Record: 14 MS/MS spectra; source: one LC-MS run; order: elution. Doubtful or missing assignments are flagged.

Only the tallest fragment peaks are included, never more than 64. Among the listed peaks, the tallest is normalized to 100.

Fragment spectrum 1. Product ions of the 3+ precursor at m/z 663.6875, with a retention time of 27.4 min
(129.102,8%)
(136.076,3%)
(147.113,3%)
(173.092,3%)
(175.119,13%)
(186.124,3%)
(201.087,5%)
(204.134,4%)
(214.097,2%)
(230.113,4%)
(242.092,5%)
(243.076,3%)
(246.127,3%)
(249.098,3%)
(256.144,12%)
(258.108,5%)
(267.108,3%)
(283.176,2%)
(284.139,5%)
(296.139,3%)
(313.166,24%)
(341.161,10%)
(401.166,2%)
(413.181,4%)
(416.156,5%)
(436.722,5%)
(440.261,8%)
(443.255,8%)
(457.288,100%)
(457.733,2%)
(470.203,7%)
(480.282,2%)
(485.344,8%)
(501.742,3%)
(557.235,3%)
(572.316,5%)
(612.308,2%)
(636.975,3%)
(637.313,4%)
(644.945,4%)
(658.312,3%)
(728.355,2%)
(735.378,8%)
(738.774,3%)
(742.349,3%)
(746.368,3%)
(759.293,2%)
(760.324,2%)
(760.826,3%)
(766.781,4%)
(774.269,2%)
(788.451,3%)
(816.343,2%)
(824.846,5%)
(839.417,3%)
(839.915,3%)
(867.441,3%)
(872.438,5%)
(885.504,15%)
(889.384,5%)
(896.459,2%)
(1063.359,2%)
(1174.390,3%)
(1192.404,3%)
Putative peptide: SNDKTLSVSATPSTDPIKK, probability 90%
Theoretical neutral mass: 1988.0426 Da
Mass error: -1.0 ppm
Cleavages seen: 5 of 18
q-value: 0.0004
Labelled peaks:
y1-H2O	129.102
y1	147.113
b4-H2O++	214.097
y8++	443.255
b9-H2O++	457.733
y4	485.344
b7-H2O	728.355
b7	746.368
y7	788.451
y8	885.504

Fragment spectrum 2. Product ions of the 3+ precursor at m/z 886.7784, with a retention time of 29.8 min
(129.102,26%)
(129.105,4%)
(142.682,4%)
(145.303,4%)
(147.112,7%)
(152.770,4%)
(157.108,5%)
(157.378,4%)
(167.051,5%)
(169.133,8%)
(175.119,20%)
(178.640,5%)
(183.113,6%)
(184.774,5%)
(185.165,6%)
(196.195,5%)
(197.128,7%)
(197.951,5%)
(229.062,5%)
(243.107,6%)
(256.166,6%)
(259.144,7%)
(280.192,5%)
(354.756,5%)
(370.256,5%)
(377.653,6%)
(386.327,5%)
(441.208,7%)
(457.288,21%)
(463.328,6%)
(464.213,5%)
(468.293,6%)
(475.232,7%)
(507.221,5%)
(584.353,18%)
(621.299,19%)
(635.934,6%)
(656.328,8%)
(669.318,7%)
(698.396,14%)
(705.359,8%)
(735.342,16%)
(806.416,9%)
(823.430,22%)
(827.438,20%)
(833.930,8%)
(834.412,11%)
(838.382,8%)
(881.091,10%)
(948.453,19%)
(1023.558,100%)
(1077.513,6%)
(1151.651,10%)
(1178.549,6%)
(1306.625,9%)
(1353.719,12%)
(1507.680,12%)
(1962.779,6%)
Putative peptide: TRFTDNVNQTQSDKPVENPGIAAR, probability 90%
Theoretical neutral mass: 2657.3158 Da
Mass error: -0.9 ppm
Cleavages seen: 11 of 23
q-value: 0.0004
Labelled peaks:
y1-H2O	157.108
internal PV-CO	169.133
y1	175.119
internal PV	197.128
internal NQ	243.107
internal IAA	256.166
y6	584.353
b5	621.299
y7	698.396
b6	735.342
a7	806.416
y8	827.438
b7	834.412
b8	948.453
y10	1023.558
b19-H2O++	1077.513
y11	1151.651
y13	1353.719
b13	1507.680

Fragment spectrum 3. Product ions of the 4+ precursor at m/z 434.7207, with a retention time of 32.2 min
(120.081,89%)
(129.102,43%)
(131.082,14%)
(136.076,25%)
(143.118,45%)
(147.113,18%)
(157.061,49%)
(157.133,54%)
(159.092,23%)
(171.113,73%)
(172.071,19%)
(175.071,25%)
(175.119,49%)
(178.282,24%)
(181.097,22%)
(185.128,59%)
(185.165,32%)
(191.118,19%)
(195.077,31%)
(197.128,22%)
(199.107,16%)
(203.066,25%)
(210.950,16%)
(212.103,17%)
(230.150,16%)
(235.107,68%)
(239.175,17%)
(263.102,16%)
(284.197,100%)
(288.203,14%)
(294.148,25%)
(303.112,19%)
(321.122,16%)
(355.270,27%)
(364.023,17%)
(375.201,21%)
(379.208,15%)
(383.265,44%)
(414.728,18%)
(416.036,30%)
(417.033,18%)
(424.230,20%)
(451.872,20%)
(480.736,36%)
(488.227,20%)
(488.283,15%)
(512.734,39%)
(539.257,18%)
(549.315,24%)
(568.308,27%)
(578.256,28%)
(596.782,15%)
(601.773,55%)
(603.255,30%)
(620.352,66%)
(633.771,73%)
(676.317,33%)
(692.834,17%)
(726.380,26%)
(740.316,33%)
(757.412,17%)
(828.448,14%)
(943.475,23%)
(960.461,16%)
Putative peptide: VALVPTMGNLHDGHM(ox)K, probability 99%
Theoretical neutral mass: 1734.8545 Da
Mass error: -0.5 ppm
Cleavages seen: 10 of 15
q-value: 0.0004
Labelled peaks:
y1-H2O	129.102
a2	143.118
y1	147.113
b2	171.113
y2-CH4SO	230.150
b3	284.197
y2	294.148
internal MGN	303.112
a4	355.270
b4	383.265
y4-CH4SO	424.230
y12+++	451.872
y9-CH4SO++	480.736
y4	488.227
y9++	512.734
y5-CH4SO	539.257
y10++	578.256
y5	603.255
y6-CH4SO	676.317
y6	740.316
y9-CH4SO	960.461

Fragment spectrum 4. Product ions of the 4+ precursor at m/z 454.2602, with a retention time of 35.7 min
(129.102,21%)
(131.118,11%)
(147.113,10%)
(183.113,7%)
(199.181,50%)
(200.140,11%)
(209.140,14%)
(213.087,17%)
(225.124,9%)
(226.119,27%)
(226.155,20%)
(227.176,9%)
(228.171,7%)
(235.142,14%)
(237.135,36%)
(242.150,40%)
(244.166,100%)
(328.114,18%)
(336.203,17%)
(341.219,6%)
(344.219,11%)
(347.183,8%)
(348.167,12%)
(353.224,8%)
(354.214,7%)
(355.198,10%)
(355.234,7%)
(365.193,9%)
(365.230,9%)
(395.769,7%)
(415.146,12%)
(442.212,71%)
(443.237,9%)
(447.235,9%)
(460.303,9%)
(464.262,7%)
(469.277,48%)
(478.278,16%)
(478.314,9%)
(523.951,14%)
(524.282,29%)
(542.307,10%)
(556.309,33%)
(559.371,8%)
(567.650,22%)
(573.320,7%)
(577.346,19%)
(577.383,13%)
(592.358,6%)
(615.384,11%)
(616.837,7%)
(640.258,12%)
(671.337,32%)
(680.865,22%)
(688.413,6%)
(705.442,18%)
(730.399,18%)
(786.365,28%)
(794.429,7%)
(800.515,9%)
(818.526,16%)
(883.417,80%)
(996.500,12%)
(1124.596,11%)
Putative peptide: IIQVHVKIPDDSPQPK, probability 99%
Theoretical neutral mass: 1813.0098 Da
Mass error: +1.1 ppm
Cleavages seen: 13 of 15
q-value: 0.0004
Labelled peaks:
y1-H2O	129.102
y1	147.113
a2	199.181
internal VH-CO	209.140
internal PD	213.087
internal PQ	226.119
y2-H2O	226.155
b2	227.176
internal VK	228.171
y4++	235.142
internal VH	237.135
internal IQ	242.150
y2	244.166
internal PDD	328.114
internal VHV	336.203
internal IQV	341.219
y3-H2O	354.214
y3-NH3	355.198
b3	355.234
internal QVH	365.193
internal HVK	365.230
internal PDDS	415.146
y8++	442.212
internal QVHV	464.262
y4	469.277
internal IQVH	478.278
internal HVKI	478.314
y5	556.309
y15+++	567.650
internal PDDSPQ	640.258
y6	671.337
y12++	680.865
y13++	730.399
y7	786.365
y14++	794.429
b7-H2O	800.515
b7	818.526
y8	883.417
y9	996.500
y10	1124.596

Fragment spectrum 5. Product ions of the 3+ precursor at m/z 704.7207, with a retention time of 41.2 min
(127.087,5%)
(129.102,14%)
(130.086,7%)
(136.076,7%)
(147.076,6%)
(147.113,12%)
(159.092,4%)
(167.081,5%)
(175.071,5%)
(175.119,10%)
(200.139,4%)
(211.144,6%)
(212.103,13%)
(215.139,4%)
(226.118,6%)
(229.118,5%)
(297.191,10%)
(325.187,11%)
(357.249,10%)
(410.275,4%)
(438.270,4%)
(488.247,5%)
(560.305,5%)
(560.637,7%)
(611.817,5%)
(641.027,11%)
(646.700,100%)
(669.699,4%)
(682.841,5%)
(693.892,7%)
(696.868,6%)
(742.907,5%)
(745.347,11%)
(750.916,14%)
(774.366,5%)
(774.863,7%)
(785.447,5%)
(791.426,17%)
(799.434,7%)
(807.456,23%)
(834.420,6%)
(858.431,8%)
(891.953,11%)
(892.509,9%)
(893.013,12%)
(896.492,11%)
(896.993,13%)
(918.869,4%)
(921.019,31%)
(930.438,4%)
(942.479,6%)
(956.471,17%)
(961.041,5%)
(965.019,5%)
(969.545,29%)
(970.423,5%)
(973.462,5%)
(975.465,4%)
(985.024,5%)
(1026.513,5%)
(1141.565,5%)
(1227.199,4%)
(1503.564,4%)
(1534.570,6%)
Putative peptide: SSPGGLLNMVSKRPTTEPLK, probability 99%
Theoretical neutral mass: 2111.1409 Da
Mass error: -0.3 ppm
Cleavages seen: 9 of 19
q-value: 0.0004
Labelled peaks:
y1-H2O	129.102
y1-NH3	130.086
a2	147.076
y1	147.113
b2	175.071
internal PGG	212.103
internal PGGL	325.187
y3	357.249
internal PGGLL	438.270
y18+++	646.700
y12++	693.892
y13++	750.916
y7	785.447
y14++	807.456
y16++	892.509
y16++ iso1	893.013
y17++	921.019
y18-NH3++	961.041
y18++	969.545

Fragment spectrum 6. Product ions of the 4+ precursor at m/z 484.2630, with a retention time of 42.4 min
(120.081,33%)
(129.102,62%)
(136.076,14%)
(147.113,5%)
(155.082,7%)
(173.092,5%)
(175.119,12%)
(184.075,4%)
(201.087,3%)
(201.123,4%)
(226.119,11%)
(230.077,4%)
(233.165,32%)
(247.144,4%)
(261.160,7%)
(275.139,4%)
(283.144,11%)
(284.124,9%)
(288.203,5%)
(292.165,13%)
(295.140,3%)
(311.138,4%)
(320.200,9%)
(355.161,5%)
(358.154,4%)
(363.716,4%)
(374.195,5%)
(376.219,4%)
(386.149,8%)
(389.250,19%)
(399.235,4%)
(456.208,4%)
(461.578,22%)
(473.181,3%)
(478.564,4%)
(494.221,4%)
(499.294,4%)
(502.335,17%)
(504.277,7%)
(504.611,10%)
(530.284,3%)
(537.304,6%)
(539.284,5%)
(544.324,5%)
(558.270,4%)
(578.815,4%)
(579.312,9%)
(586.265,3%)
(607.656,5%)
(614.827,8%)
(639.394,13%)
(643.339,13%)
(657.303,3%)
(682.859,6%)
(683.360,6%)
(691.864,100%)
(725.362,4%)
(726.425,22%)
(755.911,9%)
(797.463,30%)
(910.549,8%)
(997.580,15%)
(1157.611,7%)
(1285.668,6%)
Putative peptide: LFYKPGAC(cam)SLASHITLR, probability 99%
Theoretical neutral mass: 1933.0244 Da
Mass error: -0.8 ppm
Cleavages seen: 16 of 16
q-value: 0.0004
Labelled peaks:
imm. F	120.081
imm. Y	136.076
internal PG	155.082
y1	175.119
internal SL	201.123
internal PGA	226.119
a2	233.165
b2	261.160
internal FY-CO	283.144
y2	288.203
internal YK	292.165
internal FY	311.138
y5++	320.200
y6++	363.716
internal PGAC(cam)	386.149
y3	389.250
y7++	399.235
y13+++	461.578
internal PGAC(cam)S	473.181
y9++	499.294
y4	502.335
y14+++	504.277
y14+++ iso1	504.611
y10++	579.312
internal PGAC(cam)SL	586.265
y16+++	607.656
y11++	614.827
y5	639.394
y12++	643.339
y13-H2O++	682.859
y13-H2O++ iso1	683.360
y13++	691.864
y6	726.425
y14++	755.911
y7	797.463
y8	910.549
y9	997.580
y10	1157.611
y12	1285.668

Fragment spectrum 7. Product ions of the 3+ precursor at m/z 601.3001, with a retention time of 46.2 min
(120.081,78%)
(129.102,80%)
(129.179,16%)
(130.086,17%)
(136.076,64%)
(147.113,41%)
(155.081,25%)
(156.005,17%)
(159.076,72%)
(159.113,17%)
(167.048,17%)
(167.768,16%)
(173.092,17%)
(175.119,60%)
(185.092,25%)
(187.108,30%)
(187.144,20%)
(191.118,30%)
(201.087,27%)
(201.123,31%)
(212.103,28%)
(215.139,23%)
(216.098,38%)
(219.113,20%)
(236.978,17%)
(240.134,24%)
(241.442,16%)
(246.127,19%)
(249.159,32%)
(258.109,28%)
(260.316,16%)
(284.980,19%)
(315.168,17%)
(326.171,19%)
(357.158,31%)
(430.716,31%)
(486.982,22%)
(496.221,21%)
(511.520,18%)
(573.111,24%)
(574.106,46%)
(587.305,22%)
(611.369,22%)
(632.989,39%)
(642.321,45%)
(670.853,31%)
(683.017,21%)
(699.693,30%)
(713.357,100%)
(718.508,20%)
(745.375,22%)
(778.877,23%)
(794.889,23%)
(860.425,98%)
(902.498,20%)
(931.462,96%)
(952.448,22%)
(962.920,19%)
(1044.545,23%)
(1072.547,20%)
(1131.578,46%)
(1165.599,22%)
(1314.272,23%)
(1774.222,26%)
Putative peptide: TGGPMQVSIAFAEQHTK, probability 99%
Theoretical neutral mass: 1800.8829 Da
Mass error: -2.4 ppm
Cleavages seen: 10 of 16
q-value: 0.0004
Labelled peaks:
imm. F	120.081
y1-H2O	129.102
y1-NH3	130.086
y1	147.113
b2	159.076
internal GGP	212.103
b3	216.098
internal QVS	315.168
internal PMQ	357.158
y7++	430.716
y5	642.321
y12-H2O++	670.853
y6	713.357
y13++	745.375
y7	860.425
y8	931.462
y9	1044.545
y10	1131.578

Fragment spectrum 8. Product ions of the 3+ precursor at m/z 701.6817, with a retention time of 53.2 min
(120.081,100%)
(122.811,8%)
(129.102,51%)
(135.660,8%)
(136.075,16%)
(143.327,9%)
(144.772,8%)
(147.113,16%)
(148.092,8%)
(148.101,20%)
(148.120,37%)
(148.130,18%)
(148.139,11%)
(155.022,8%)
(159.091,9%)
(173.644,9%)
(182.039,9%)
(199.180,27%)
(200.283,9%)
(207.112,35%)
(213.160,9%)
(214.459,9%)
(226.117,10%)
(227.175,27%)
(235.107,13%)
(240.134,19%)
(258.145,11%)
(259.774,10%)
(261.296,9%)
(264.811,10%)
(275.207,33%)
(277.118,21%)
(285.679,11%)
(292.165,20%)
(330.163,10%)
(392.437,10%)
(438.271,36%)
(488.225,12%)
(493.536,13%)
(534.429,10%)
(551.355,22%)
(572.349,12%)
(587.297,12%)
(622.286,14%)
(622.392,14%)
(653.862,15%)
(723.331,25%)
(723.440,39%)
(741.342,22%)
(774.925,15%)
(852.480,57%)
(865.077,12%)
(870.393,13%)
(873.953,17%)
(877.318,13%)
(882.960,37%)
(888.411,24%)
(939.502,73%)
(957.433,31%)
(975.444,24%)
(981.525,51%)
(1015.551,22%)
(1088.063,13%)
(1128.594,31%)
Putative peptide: (pyro)-QLEKGDSFSFEETALYKK, probability 99%
Theoretical neutral mass: 2102.0208 Da
Mass error: +1.2 ppm
Cleavages seen: 11 of 17
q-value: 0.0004
Labelled peaks:
imm. F	120.081
y1-H2O	129.102
imm. Y	136.075
y1	147.113
b2-H2O	207.112
internal SF	235.107
internal EK-H2O	240.134
internal EK	258.145
y2	275.207
internal FE	277.118
internal YK	292.165
y3	438.271
b9++	488.225
y4	551.355
y5	622.392
b7-H2O	723.331
y6	723.440
b7	741.342
y7	852.480
b8-H2O	870.393
b8	888.411
b9-H2O	957.433
b9	975.444
y8	981.525
y9	1128.594

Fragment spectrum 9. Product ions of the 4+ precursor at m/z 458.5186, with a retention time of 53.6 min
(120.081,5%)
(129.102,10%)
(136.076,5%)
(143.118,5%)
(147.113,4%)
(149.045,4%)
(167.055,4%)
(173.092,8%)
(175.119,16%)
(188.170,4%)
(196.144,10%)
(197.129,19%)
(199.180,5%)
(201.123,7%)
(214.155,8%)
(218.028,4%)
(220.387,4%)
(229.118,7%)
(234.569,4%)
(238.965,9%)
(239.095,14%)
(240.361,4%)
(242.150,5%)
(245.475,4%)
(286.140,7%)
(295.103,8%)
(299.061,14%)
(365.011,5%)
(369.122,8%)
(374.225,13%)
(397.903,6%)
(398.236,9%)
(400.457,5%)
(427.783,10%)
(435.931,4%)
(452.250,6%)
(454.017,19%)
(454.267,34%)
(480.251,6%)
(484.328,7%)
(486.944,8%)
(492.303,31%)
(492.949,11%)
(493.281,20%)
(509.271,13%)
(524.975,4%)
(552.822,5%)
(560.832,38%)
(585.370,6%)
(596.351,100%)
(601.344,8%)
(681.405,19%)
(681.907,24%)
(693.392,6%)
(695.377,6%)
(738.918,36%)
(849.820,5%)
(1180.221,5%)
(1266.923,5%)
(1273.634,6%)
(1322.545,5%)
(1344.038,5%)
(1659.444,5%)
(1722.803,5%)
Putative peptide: QLIDGIAHELRTPLVR, probability 99%
Theoretical neutral mass: 1830.0476 Da
Mass error: -1.2 ppm
Cleavages seen: 10 of 15
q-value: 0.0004
Labelled peaks:
y1	175.119
internal ID-CO	201.123
a2	214.155
internal ID	229.118
b2	242.150
internal IDG	286.140
y9+++	374.225
y10+++	397.903
y14++++	398.236
y7++	427.783
b4-H2O	452.250
precursor-H2O++++	454.017
precursor-NH3++++	454.267
b9-H2O++	480.251
y4	484.328
y8++	492.303
y13+++	492.949
y13+++ iso1	493.281
b5-H2O	509.271
y9++	560.832
y5	585.370
y10++	596.351
y12++	681.405
y12++ iso1	681.907
b7-H2O	693.392
y13++	738.918

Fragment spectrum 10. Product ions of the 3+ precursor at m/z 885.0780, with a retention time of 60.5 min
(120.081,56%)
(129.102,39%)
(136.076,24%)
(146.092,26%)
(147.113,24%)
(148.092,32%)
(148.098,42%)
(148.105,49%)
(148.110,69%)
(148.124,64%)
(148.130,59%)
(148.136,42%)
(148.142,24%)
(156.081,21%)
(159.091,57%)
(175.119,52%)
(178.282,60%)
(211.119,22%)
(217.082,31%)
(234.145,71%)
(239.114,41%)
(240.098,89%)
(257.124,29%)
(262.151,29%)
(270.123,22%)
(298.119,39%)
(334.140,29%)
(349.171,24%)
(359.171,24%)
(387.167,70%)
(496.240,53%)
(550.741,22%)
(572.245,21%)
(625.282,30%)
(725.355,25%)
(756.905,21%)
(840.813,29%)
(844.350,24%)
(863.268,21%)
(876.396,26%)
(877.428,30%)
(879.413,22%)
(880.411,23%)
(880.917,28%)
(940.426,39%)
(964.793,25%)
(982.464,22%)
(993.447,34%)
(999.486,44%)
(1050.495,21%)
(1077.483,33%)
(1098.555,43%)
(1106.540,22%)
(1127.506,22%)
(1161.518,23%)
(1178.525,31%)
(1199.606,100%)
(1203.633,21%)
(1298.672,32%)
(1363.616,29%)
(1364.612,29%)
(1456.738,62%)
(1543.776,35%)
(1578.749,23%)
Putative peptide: QQFADTWQATLNATHSEVEFDSK, probability 90%
Theoretical neutral mass: 2652.2092 Da
Mass error: +1.1 ppm
Cleavages seen: 10 of 22
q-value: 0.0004
Labelled peaks:
imm. F	120.081
y1-H2O	129.102
y1	147.113
imm. W	159.091
y2	234.145
b2-H2O	239.114
b2-NH3	240.098
b2	257.124
internal FAD	334.140
y3	349.171
b3-NH3	387.167
y4	496.240
b5-H2O	572.245
y5	625.282
y16-NH3++	880.411
y16-NH3++ iso1	880.917
y8	940.426
y9	1077.483
y10	1178.525
y12	1363.616
y12 iso1	1364.612

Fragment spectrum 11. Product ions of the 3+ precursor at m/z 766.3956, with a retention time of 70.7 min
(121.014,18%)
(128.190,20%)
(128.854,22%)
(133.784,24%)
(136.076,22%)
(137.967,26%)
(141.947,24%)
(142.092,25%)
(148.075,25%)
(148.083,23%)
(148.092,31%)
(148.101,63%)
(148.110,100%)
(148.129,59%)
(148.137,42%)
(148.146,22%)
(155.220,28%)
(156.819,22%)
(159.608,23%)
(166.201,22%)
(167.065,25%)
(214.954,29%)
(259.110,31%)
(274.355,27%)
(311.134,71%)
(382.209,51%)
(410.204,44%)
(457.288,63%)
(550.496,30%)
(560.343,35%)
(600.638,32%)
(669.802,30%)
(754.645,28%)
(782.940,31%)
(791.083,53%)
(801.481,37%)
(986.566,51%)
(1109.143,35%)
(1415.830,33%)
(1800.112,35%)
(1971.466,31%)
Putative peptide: (pyro)-QQAVNQTATSDALANQLTALQK, probability 60%
Labelled peaks:
b3	311.134
a4	382.209
b4	410.204
y5	560.343
y7	801.481
y9	986.566

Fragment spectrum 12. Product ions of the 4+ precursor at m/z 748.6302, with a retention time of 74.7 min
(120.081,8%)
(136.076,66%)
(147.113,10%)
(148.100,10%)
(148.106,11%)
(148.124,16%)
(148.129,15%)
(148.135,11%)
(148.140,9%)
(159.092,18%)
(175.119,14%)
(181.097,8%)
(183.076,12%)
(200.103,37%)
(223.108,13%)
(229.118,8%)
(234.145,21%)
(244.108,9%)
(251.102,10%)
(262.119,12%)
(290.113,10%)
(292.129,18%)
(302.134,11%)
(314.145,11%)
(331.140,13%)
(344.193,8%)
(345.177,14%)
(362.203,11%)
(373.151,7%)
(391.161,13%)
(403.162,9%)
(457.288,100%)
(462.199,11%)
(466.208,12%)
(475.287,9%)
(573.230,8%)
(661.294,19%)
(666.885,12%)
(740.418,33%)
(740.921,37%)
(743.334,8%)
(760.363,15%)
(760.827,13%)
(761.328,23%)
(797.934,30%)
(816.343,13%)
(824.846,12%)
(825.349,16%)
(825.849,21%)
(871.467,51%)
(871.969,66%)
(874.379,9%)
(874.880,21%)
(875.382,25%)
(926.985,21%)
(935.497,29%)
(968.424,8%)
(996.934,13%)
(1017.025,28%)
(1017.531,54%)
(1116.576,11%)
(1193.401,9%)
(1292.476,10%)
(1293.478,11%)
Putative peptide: AQNFEAVAQYQFDFGLRPSLAYLQSK, probability 99%
Theoretical neutral mass: 2990.4927 Da
Mass error: -0.3 ppm
Cleavages seen: 14 of 25
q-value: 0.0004
Labelled peaks:
imm. F	120.081
imm. Y	136.076
y1	147.113
b2-NH3	183.076
b2	200.103
y2	234.145
b3	314.145
y3-H2O	344.193
y3-NH3	345.177
y3	362.203
internal NFE-H2O	373.151
internal NFE	391.161
internal NFEA	462.199
y4	475.287
b5-NH3	573.230
b6	661.294
y12++	666.885
y13++	740.418
y13++ iso1	740.921
b7-NH3	743.334
b7	760.363
y14++	797.934
y15++	871.467
y15++ iso1	871.969
y16-NH3++	926.985
y16++	935.497
y17++	1017.025
y17++ iso1	1017.531
y19++	1116.576

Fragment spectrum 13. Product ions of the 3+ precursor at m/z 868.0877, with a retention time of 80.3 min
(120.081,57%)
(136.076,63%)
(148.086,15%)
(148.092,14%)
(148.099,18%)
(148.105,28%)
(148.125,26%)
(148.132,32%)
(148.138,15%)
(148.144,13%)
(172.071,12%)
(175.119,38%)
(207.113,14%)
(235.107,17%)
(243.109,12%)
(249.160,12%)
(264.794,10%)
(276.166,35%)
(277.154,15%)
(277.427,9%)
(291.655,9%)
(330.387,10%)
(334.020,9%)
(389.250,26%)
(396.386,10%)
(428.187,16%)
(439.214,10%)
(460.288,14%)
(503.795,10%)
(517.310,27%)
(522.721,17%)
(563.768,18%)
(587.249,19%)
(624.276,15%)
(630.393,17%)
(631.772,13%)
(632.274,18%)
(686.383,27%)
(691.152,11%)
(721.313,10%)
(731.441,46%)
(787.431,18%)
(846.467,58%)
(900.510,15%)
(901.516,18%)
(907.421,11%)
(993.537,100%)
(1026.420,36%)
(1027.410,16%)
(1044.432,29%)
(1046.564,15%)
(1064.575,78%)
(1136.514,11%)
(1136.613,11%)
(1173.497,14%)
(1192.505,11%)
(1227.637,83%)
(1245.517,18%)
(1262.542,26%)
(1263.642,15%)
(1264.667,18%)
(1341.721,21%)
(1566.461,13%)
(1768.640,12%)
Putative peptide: NGANANGQTDTFAIYAFDTLQITR, probability 99%
Theoretical neutral mass: 2601.2459 Da
Mass error: -1.8 ppm
Cleavages seen: 15 of 23
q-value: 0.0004
Labelled peaks:
imm. F	120.081
imm. Y	136.076
b2	172.071
y1	175.119
internal YA-CO	207.113
internal YA	235.107
b3	243.109
internal IY-CO	249.160
y2	276.166
internal IY	277.154
y3	389.250
b5	428.187
y4	517.310
y5	630.393
y6	731.441
y7	846.467
y8	993.537
b11-H2O	1026.420
b11-NH3	1027.410
b11	1044.432
y9-H2O	1046.564
y9	1064.575
b12-H2O	1173.497
y10	1227.637
b13-NH3	1245.517
b13	1262.542

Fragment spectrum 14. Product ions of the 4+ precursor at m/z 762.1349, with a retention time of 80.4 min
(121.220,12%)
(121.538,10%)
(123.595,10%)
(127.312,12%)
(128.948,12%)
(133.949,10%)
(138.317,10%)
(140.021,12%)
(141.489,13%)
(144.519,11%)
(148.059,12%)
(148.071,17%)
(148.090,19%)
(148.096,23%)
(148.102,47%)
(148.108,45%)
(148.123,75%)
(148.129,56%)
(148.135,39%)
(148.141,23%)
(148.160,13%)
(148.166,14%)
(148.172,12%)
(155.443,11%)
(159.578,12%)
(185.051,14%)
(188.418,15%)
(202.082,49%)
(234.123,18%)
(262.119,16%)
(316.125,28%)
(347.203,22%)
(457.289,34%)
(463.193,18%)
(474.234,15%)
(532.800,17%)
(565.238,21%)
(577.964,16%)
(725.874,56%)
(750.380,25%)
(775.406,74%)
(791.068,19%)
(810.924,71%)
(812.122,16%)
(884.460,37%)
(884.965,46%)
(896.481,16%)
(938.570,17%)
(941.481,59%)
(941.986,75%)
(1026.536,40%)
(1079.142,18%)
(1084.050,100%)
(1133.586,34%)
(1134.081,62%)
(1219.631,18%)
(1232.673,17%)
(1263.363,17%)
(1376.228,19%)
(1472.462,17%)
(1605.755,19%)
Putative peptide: NSNFFGLVDGLNFAVQYLGKNERDTAR, probability 90%
Theoretical neutral mass: 3044.5104 Da
Mass error: +0.0 ppm
Cleavages seen: 12 of 26
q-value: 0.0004
Labelled peaks:
b2	202.082
b3	316.125
y3	347.203
b4	463.193
y12++	725.874
y13++	775.406
y14++	810.924
y15++	884.460
y15++ iso1	884.965
y16++	941.481
y16++ iso1	941.986
y18++	1026.536
y19++	1084.050
y20++	1133.586
y20++ iso1	1134.081

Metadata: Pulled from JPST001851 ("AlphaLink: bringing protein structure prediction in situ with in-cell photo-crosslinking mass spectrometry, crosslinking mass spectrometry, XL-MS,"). The sample originates from Escherichia coli. Escherichia coli K12 cells were grown with the photo-reactive amino acid photo-leucine and UV crosslinked in vivo; the membrane fraction was digested and crosslinked peptides enriched by strong cation exchange and size-exclusion chromatography. The crosslinks serve as distance restraints for AlphaLink, a modified AlphaFold2 that integrates experimental contacts into structure prediction. Recorded for this sample: run type: fraction series; strain: K12; material: cells; treatment: photo-leucine labelling and in-cell UV crosslinking; dose: 0.75 mM photo-leucine; time: 22 h growth; medium: M9 minimal medium with 0.2% glucose; extract: membrane fraction, crosslinked peptides enriched by SCX and SEC; fraction: SCX20_SEC10. Cleaved with trypsin. Data were collected on Orbitrap Fusion Lumos.